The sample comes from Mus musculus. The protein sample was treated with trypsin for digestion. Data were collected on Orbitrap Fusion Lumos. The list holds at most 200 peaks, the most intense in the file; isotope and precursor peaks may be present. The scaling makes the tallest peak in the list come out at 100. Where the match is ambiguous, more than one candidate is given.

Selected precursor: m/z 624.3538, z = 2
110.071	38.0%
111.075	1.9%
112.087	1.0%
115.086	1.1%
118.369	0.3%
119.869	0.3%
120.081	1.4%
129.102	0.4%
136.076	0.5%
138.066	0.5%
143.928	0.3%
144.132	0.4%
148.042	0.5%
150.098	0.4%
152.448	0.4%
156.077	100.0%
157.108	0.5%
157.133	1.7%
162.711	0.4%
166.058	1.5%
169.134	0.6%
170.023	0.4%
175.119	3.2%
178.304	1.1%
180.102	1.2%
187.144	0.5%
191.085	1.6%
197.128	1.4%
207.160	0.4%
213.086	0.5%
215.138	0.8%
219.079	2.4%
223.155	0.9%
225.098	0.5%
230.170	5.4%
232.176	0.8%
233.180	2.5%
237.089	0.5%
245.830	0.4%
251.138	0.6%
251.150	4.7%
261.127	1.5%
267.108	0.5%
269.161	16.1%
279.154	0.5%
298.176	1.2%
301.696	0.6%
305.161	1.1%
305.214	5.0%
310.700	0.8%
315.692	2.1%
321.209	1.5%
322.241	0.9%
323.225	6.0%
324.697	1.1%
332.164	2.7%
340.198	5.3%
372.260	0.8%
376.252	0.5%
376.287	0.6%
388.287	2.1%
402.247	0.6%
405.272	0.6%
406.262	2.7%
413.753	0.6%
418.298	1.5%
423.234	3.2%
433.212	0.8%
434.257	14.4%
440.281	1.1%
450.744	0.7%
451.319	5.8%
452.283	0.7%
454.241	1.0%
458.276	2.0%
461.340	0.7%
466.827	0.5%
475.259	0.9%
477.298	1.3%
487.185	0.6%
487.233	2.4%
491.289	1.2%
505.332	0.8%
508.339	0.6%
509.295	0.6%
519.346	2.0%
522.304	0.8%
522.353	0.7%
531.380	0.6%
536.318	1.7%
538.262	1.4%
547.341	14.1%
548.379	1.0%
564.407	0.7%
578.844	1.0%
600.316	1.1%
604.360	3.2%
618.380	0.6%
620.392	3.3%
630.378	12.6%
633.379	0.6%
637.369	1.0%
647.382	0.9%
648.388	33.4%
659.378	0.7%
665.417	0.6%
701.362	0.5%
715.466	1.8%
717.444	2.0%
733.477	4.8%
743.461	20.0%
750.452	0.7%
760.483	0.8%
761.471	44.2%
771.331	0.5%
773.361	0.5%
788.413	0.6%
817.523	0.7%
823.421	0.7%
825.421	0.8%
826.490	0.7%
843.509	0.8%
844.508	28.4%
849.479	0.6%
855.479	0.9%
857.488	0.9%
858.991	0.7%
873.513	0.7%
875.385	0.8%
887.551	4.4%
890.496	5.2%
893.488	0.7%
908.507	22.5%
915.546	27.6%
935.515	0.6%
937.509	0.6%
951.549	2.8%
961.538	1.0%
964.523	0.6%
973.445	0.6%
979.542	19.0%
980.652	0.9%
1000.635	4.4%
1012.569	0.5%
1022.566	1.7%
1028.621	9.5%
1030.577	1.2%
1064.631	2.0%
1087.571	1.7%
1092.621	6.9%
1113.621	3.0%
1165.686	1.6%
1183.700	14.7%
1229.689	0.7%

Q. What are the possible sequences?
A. {"[TMTpro]-ELTLM[Oxidation]ALH": 0.99}

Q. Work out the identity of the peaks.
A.
110.071 → immonium H
111.075 → immonium H iso1
138.066 → y1-H2O
156.077 → y1
187.144 → internal LT-CO
191.085 → internal M[Oxidation]A-CO
197.128 → internal LT-H2O
215.138 → internal LT
219.079 → internal M[Oxidation]A
251.150 → y2-H2O
261.127 → internal LM[Oxidation]
269.161 → y2
305.214 → cleaved tag
332.164 → internal LM[Oxidation]A
340.198 → y3
406.262 → a1
423.234 → y4-CH4SO
433.212 → internal TLM[Oxidation]A
434.257 → b1
475.259 → internal LTLM[Oxidation]
487.233 → y4
519.346 → a2
536.318 → y5-CH4SO
547.341 → b2
600.316 → y5
620.392 → a3
630.378 → b3-H2O
637.369 → y6-CH4SO
648.388 → b3
701.362 → y6
733.477 → a4
743.461 → b4-H2O
750.452 → y7-CH4SO
761.471 → b4
844.508 → b5-CH4SO
890.496 → b5-H2O
908.507 → b5
915.546 → b6-CH4SO
951.549 → a6
961.538 → b6-H2O
979.542 → b6
1064.631 → a7
1092.621 → b7